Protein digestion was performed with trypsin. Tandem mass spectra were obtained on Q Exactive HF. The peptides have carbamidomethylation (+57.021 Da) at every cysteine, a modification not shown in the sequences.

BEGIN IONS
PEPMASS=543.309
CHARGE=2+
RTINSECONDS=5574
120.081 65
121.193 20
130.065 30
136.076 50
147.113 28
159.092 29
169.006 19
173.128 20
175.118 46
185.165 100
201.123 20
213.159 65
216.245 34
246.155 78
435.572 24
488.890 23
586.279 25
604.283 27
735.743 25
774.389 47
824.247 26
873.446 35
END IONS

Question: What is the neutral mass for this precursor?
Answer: It comes to 1084.603 Da, via (m/z − 1.00728) × 2.

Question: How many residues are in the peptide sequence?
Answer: 10 residues in total.

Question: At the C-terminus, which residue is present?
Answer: Arginine, symbol R.

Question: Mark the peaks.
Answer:
m/z 185.17: a2
m/z 246.16: y2
m/z 213.16: b2
m/z 774.39: y7
m/z 175.12: y1
m/z 873.45: y8
m/z 159.09: immonium W
m/z 604.28: y5
m/z 586.28: y5-H2O

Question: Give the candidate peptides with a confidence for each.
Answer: VLVGLGWDAR
Certainty: 99%

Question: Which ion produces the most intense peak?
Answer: It is a2 at m/z 185.165: the first 2 residues (VL), charge 1+, minus CO.